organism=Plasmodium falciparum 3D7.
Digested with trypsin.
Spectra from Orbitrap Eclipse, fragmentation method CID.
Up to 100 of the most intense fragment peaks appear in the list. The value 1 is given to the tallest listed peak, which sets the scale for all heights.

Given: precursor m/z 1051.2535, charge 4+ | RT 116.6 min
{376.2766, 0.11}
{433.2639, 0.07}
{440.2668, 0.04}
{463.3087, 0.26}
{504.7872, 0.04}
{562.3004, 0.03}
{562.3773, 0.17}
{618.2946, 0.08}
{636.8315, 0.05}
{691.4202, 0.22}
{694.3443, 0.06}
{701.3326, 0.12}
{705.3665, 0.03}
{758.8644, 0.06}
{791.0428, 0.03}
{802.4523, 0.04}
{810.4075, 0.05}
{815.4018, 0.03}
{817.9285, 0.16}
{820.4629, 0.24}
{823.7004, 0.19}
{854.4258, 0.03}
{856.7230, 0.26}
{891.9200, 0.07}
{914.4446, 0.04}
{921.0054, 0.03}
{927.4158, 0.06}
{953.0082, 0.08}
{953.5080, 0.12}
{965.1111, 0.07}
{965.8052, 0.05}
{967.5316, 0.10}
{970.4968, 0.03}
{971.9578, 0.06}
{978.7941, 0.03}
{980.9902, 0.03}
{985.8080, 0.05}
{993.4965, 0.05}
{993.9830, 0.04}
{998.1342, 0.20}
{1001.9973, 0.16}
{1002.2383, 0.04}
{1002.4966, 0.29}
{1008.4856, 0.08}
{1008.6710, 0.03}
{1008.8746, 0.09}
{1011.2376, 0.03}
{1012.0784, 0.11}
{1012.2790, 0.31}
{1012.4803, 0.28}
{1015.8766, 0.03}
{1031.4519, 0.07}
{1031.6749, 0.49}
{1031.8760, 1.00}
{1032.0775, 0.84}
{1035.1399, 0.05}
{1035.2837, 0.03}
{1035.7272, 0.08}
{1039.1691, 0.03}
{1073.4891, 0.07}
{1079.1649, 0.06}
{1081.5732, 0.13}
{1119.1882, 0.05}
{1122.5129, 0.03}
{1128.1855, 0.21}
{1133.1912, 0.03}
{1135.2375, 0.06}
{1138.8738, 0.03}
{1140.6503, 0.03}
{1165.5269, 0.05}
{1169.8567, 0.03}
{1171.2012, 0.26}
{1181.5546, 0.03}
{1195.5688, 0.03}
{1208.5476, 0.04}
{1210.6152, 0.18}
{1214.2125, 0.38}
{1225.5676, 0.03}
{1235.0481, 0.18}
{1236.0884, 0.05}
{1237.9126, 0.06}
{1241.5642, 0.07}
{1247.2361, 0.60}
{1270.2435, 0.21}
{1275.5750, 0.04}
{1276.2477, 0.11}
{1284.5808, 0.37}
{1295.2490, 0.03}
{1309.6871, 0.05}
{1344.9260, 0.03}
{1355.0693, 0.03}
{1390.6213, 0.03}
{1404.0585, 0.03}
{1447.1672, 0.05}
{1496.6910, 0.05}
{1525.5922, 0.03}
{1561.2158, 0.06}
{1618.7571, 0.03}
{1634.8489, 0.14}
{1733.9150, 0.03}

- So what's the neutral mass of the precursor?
  4200.985 Da, i.e. (m/z − 1.00728) × 4.

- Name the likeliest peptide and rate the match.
  - [TMT6plex]-ESGDT[Phospho]PK[TMT6plex]REEDEQEANDVPDLVENFEEVSK[TMT6plex] | 98%

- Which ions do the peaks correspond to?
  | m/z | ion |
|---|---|
| 376.2766 | y1 +K[TMT6plex] |
| 463.3087 | y2 +S |
| 562.3773 | y3 +V |
| 691.4202 | y4 +E |
| 820.4629 | y5 +E |
| 967.5316 | y6 +F |
| 1081.5732 | y7 +N |
| 1210.6152 | y8 +E |
| 1309.6871 | y9 +V |
| 1634.8489 | y12 +PDL |
| 817.9285 | y12++ |
| 1733.9150 | y13 +V |
| 1135.2375 | y25+++ |
| 1195.5688 | y26+++ +T[Phospho] |
| 618.2946 | b4 |
| 705.3665 | b8++ |
| 891.9200 | b11++ +EED |
| 1235.0481 | b17++ |
| 823.7004 | b17+++ |
| 1284.5808 | b18++ +V |
| 856.7230 | b18+++ |
| 1390.6213 | b20++ +PD |
| 927.4158 | b20+++ |
| 1447.1672 | b21++ +L |
| 965.1111 | b21+++ |
| 1496.6910 | b22++ +V |
| 998.1342 | b22+++ |
| 1561.2158 | b23++ +E |
| 1079.1649 | b24+++ +N |
| 1128.1855 | b25+++ +F |
| 1171.2012 | b26+++ +E |
| 1214.2125 | b27+++ +E |
| 1247.2361 | b28+++ +V |
| 1276.2477 | b29+++ +S |
| 802.4523 | y5-H2O |
| 701.3326 | b5-H3PO4 |
| 1275.5750 | b18-H2O++ |